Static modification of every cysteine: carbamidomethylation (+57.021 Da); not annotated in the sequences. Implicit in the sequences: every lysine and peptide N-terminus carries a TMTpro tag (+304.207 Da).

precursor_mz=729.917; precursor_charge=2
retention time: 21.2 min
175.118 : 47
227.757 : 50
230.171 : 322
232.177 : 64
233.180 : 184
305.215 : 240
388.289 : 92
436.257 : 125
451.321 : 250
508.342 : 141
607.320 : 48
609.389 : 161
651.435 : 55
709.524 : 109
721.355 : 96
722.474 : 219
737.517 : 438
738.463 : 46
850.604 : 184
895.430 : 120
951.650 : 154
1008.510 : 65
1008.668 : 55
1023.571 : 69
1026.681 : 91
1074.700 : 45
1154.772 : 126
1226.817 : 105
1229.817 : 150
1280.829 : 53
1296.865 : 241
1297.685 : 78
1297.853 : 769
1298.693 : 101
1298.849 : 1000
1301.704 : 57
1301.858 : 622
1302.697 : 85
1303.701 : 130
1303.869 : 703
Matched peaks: 451.321 y1; 651.435 y3; 738.463 y4; 1023.571 y7; 436.257 b1; 607.320 b3; 721.355 b4; 895.430 b6; 1008.510 b7; 305.215 cleaved tag
Peptide call: MGNNSSIK
Confidence: 0.90
PTMs: only the fixed ones; Monoisotopic mass: 1457.8157 Da; Bond coverage: 6 of 7; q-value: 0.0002; From protein: Serine/threonine-protein kinase SIK3 (SIK3, Q9Y2K2); Position in protein: 642-649; Taxon: Homo sapiens; Neutral mass: 1457.819 Da

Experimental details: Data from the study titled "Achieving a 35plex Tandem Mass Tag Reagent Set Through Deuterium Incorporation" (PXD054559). Material from Homo sapiens was analysed. The sample: material: cells. Cleaved with trypsin. Acquired with HCD fragmentation.